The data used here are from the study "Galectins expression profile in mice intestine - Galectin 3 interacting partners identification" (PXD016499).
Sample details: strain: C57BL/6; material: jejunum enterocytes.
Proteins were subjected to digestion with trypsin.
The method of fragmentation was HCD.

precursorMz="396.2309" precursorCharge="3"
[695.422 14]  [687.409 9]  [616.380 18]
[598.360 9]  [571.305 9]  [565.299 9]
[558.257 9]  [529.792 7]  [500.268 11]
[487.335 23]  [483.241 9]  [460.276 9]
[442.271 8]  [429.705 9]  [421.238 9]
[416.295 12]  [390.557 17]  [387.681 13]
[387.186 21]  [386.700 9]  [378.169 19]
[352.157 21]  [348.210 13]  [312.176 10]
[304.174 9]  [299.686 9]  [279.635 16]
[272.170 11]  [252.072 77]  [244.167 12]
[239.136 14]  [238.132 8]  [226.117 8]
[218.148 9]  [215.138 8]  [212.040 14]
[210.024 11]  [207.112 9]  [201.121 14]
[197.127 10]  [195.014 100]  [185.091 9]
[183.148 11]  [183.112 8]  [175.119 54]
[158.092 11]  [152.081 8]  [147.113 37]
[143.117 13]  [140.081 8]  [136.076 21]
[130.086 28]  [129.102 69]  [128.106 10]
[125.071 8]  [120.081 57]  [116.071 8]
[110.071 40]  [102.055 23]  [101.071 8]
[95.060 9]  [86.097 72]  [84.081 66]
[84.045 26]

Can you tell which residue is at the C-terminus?
It is lysine (K).

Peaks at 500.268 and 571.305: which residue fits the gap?
The peaks are 71.037 apart, matching alanine (A) with residue mass 71.037.

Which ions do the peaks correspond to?
147.113: y1
416.295: y3
487.335: y4
244.167: y4^2
616.380: y5
687.409: y6
529.792: y9^2
387.186: b3
500.268: b4
571.305: b5
129.102: y1-H2O
130.086: y1-NH3
598.360: y5-H2O
299.686: y5-H2O^2
185.091: b3-H2O^2
483.241: b4-NH3
390.557: precursor-NH3^3
84.045: E-H2O immonium
84.081: K-NH3 immonium
86.097: L/I immonium
102.055: E immonium

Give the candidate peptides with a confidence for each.
  KEELAEALRK: very high

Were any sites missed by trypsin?
Missed cleavage count: 2; located after K1 and R9.

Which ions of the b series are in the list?
b3, b4 and b5.

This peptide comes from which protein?
DNA replication licensing factor MCM4 (Mcm4, P49717), residues 797 to 806.